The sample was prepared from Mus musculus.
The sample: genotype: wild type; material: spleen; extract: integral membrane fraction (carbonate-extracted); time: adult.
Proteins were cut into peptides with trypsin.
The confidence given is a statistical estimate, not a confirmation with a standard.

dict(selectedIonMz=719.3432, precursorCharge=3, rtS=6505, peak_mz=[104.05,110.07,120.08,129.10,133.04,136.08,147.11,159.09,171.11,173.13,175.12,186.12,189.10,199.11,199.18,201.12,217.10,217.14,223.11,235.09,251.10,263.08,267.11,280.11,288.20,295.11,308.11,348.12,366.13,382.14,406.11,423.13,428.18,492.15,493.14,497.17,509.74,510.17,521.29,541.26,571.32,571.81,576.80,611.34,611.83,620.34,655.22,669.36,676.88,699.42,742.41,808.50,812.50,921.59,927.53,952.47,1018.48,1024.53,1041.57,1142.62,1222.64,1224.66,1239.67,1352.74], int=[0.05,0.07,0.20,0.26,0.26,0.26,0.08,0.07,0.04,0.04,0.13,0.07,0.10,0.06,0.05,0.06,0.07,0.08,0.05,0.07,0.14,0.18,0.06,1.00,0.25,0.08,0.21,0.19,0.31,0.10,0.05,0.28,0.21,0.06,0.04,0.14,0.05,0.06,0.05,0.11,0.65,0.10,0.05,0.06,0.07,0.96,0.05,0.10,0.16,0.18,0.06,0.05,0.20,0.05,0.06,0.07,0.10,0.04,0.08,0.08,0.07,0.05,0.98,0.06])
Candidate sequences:
  C[+57.0215]FDSYMIPTNDLKPGELR, 99%
Mods: carbamidomethylation on C1
Cleavages seen: 13 of 17
Neutral mass: 2155.008 Da
Termini: one end was not made by the enzyme
Order not fixed by the main ion series: C1-F2, Y5-M6, P14-E16
Explained peaks:
104.05: immonium M
120.08: immonium F
133.04: a1
136.08: immonium Y
171.11: int(PT-CO)
175.12: y1
199.11: int(PT)
223.11: int(SY-CO)
251.10: int(SY)
267.11: int(YM-CO)
280.11: a2
288.20: y2
295.11: int(YM)
308.11: b2
348.12: int(DSY-H2O)
366.13: int(DSY)
382.14: int(SYM)
423.13: b3
428.18: int(PTND)
492.15: b4-H2O
497.17: int(DSYM)
510.17: b4
521.29: y9++
541.26: int(PTNDL)
571.32: y5
571.81: y10++
611.34: y11-H2O++
611.83: y11-NH3++
620.34: y11++
655.22: b5-H2O
669.36: int(PTNDLK)
676.88: y12++
699.42: y6
812.50: y7
927.53: y8
1024.53: y9-NH3
1041.57: y9
1142.62: y10
1222.64: y11-NH3
1239.67: y11
1352.74: y12